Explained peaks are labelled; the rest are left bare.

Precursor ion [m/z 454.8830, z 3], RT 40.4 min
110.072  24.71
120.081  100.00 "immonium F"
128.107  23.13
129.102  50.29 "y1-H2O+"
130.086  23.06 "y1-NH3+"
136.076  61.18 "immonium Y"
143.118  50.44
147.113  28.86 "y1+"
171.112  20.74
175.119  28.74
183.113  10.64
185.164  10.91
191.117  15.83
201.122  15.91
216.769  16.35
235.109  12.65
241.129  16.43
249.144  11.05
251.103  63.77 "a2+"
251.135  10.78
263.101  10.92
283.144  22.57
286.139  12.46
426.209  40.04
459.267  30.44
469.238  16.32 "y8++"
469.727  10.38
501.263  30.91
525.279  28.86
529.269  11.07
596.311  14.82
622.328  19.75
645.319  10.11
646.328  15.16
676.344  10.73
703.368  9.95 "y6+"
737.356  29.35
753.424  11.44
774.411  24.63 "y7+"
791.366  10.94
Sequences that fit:
1. DYFYASRPESK [90%]
Error: +1.5 ppm
Bond coverage: 4 of 10
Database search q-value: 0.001
Species: Mus musculus
Observed mass: 1361.627 Da

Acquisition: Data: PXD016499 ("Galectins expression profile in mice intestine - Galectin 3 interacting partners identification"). The sample is from Mus musculus. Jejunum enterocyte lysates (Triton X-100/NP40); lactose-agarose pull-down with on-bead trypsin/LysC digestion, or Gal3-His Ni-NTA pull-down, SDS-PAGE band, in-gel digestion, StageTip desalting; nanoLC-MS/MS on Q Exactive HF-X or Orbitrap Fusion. Recorded for this sample: strain: C57BL/6; material: jejunum enterocytes. Digestion: trypsin. Fragmentation mode: HCD.